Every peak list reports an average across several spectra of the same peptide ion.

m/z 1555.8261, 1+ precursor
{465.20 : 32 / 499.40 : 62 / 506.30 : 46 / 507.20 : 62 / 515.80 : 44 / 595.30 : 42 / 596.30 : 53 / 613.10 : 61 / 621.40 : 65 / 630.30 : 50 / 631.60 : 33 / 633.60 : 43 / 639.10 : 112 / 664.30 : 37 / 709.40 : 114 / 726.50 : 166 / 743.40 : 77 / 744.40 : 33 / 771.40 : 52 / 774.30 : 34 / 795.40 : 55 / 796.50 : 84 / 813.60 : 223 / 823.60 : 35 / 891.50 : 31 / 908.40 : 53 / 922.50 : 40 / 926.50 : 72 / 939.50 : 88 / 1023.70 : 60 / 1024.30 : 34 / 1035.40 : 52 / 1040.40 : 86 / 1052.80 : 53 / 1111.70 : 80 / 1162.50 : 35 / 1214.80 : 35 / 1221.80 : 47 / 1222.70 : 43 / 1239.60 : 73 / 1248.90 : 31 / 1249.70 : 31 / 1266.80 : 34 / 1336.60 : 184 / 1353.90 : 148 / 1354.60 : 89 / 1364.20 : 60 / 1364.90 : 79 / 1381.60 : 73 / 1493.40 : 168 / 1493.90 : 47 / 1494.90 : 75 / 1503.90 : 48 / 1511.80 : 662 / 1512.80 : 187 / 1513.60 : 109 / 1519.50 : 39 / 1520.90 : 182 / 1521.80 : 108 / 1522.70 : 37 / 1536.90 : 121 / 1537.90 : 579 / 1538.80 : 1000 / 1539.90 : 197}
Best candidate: MANQANIPVITLDR
Confidence: firm
Other candidates: none found
Mods: none
Share of listed intensity explained: 32%
Order not fixed by the main ion series: M1-Q4, A5-I7, P8-V9, I10-R14
Assigned peaks:
y7-NH3+	796.50
y7+	813.60
b9+	939.50
y10+	1111.70
y12+ or a13+	1353.90
precursor-H2O+	1537.90
precursor-NH3+	1538.80

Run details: This sample is of Escherichia coli origin. Fragmentation was carried out by CID. Low-resolution MS/MS; allow 0.5 m/z on fragment masses.